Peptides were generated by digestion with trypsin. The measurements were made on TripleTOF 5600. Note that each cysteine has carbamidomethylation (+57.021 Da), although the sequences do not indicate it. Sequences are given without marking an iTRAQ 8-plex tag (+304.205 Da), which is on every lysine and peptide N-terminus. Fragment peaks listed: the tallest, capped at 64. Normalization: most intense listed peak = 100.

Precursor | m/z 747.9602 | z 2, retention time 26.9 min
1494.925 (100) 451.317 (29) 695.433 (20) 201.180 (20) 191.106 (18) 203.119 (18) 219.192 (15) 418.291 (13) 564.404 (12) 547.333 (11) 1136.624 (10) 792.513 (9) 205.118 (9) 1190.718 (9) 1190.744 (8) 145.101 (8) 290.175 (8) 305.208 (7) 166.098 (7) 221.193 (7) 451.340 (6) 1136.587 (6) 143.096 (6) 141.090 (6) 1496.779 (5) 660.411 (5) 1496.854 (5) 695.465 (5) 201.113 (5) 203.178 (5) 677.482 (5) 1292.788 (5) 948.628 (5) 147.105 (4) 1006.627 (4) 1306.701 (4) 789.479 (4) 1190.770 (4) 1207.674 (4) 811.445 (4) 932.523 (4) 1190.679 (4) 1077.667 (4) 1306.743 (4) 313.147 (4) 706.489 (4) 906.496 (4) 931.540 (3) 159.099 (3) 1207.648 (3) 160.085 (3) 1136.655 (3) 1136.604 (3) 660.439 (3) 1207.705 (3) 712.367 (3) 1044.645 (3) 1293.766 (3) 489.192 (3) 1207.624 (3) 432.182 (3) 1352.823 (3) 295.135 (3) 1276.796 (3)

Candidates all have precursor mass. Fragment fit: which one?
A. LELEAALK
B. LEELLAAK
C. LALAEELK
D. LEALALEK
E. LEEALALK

Select A (LELEAALK).

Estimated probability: 99%
Annotation:
418.291	b1
451.317	y1
547.333	b2
564.404	y2
660.411	b3
706.489	y4
789.479	b4
931.540	b6
1044.645	b7
1077.667	y7